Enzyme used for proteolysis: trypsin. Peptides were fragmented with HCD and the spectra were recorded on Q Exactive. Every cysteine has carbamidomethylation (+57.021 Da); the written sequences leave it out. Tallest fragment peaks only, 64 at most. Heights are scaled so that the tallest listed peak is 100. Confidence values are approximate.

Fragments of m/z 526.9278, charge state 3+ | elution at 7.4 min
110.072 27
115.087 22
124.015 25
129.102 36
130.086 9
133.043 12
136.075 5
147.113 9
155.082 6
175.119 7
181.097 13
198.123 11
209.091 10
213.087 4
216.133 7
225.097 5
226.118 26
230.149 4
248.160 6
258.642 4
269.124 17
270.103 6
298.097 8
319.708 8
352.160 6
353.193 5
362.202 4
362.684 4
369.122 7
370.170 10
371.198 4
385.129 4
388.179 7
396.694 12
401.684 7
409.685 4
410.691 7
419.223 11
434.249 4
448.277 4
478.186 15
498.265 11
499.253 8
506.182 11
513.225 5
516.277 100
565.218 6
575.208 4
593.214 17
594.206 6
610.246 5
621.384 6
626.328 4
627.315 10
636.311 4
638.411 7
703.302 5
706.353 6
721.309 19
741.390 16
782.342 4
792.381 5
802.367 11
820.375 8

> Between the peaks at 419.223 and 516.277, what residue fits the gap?
Spacing 97.054 -> proline (P), residue mass 97.053.

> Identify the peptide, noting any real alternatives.
EPCHSKVPQPGNTK, probability 0.99

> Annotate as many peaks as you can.
110.072	imm H
129.102	y1-H2O
130.086	y1-NH3
133.043	imm C(cam)
147.113	y1
155.082	int. PG
198.123	int. PQ-CO
209.091	b2-H2O
216.133	int. SK
225.097	int. HS
226.118	int. PQ
230.149	y2-H2O
248.160	y2
258.642	y5++
269.124	int. PGN
270.103	int. CH-CO
298.097	int. CH
353.193	int. HSK
362.202	y3
362.684	y7-NH3++
369.122	b3-H2O
370.170	int. PGNT
371.198	y7++
385.129	int. CHS
410.691	b7-H2O++
419.223	y4
498.265	y5-H2O
499.253	y5-NH3
506.182	b4-H2O
513.225	int. CHSK
516.277	y5
593.214	b5-H2O
626.328	y6-H2O
721.309	b6-H2O
741.390	y7
820.375	b7-H2O

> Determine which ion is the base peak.
Identity of m/z 516.277: y5 - the last 5 residues (PGNTK), charge 1+.

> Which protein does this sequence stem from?
Small proline-rich protein 3 (SPRR3, Q9UBC9), residues 39 to 52.

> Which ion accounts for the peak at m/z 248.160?
m/z 248.160 corresponds to y2, i.e. the last 2 residues (TK), charge 1+.

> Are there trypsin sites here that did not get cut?
1 skipped, after K6.